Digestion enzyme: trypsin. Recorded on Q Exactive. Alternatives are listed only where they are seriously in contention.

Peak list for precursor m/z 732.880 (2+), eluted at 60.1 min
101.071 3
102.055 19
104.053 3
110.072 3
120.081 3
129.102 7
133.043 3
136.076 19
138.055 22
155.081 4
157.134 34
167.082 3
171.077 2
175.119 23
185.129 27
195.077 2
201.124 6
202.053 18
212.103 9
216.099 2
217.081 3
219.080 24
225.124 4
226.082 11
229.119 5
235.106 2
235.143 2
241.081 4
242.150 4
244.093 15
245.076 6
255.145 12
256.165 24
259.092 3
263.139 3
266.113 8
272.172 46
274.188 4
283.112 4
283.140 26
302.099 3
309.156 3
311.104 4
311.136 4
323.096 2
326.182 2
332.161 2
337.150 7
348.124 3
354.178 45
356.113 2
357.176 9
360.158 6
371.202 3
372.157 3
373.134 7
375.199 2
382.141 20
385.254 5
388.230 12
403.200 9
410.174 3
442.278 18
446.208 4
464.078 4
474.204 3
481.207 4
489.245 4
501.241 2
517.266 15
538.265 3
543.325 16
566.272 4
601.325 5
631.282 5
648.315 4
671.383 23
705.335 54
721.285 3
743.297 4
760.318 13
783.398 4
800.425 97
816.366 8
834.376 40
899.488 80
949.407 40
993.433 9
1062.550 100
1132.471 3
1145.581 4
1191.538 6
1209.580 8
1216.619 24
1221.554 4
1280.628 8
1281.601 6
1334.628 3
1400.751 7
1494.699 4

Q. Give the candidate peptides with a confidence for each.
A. AIAM[Oxidation]YVEQTGLPR (almost certain, 99%)

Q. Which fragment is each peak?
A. {"immonium Q": 101.071, "immonium E": 102.055, "immonium M": 104.053, "immonium Y": 136.076, "a2": 157.134, "y1": 175.119, "b2": 185.129, "internal VE-CO": 201.124, "internal AM[Oxidation]": 219.080, "internal VE": 229.119, "internal YV-CO": 235.143, "y2-NH3": 255.145, "b3": 256.165, "internal YV": 263.139, "y2": 272.172, "internal M[Oxidation]Y-CO": 283.112, "internal M[Oxidation]Y": 311.104, "internal IAM[Oxidation]": 332.161, "internal VEQ": 357.176, "internal AM[Oxidation]Y": 382.141, "y3": 385.254, "b4": 403.200, "internal M[Oxidation]YV": 410.174, "y4": 442.278, "internal AM[Oxidation]YV": 481.207, "y5": 543.325, "y6": 671.383, "y7-NH3": 783.398, "y7": 800.425, "y8": 899.488, "y9": 1062.550, "y11": 1280.628}

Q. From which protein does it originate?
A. Pyruvate kinase (Pykl1, Q9VD23), residues 26 to 38 (other genes whose proteins hold it: 1).

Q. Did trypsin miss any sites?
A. Missed sites: 0.

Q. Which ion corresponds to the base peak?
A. Identity of m/z 1062.550: y9 - the last 9 residues (YVEQTGLPR), charge 1+.